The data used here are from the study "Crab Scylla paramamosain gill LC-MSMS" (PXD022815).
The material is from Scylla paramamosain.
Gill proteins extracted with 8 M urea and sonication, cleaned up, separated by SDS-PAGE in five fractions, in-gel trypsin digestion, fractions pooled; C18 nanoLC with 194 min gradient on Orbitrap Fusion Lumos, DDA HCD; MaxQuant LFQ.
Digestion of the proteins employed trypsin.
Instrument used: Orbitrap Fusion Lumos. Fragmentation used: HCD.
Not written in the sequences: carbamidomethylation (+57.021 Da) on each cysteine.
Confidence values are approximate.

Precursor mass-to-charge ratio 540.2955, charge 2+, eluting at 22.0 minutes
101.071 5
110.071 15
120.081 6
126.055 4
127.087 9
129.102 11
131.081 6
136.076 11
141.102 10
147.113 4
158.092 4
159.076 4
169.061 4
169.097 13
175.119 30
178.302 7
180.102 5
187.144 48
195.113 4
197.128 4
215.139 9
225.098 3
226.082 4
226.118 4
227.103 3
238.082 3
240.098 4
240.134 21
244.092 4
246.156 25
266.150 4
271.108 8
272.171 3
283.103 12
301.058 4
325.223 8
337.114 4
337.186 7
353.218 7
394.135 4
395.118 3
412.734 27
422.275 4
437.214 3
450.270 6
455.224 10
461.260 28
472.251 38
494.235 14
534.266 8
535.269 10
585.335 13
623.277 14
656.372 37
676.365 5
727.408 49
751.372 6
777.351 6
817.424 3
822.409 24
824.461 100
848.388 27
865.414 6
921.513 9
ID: SAPPAALPEAR
Assignment confidence: confident
Elemental formula: C47H78N14O15
Calculated mass: 1078.5771 Da
Error: -0.6 ppm
Bonds covered: 8 of 10
Neutral mass: 1078.576 Da
Cleavage: one end was not made by the enzyme
Matched peaks:
824.46 y8+
727.41 y7+
472.25 y4+
656.37 y6+
175.12 y1+
461.26 y9++
412.73 y8++
246.16 y2+
240.13 PAA internal
585.34 y5+
169.10 AP internal
455.22 y4-NH3+
141.10 AP-CO internal
921.51 y9+
353.22 PAAL internal
337.19 APPA internal
131.08 a2+
450.27 PPAAL internal
266.15 APP internal
158.09 y1-NH3+
159.08 b2+
195.11 PP internal
227.10 PE internal